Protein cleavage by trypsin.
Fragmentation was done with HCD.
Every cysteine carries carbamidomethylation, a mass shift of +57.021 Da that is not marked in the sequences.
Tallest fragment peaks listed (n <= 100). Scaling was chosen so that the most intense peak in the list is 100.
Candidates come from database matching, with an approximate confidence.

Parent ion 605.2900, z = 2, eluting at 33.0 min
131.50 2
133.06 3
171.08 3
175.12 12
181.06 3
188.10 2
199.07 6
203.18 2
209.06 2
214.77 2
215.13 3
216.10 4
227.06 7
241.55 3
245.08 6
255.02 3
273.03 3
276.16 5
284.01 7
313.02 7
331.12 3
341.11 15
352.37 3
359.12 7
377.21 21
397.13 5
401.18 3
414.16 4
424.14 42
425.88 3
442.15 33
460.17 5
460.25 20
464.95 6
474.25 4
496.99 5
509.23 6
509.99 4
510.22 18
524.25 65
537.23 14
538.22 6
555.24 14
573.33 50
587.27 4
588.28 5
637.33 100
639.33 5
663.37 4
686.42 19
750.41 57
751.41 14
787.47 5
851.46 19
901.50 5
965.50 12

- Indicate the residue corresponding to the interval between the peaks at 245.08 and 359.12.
  The two peaks differ by 114.04; this matches asparagine (N), residue mass 114.04.

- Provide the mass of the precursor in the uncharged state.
  Neutral mass = 2 × (m/z − 1.00728) = 1208.565 Da.

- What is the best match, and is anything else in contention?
  1. EDNTLIM(ox)TTR [99%]

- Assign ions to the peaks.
  y1 (175.12); y2 (276.16); y3 (377.21); y4 (524.25); y5 (637.33); y6 (750.41); y7 (851.46); y8 (965.50); b2 (245.08); b3 (359.12); b4 (460.17); y4-CH4SO (460.25); y5-CH4SO (573.33); y6-CH4SO (686.42); y8-CH4SO (901.50); y8-H2O^2+ (474.25); b2-H2O (227.06); b3-H2O (341.11); b4-H2O (442.15); b5-H2O (555.24); a3 (331.12); internal NT-CO (188.10); internal NT (216.10)

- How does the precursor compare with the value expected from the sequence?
  A theoretical m/z of 605.2926 puts the error at -4.3 ppm.

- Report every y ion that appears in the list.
  y1, y2, y3, y4, y5, y6, y7 and y8.

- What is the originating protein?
  BBSome complex member BBS1 (BBS1, Q8NFJ9), residues 384 to 393.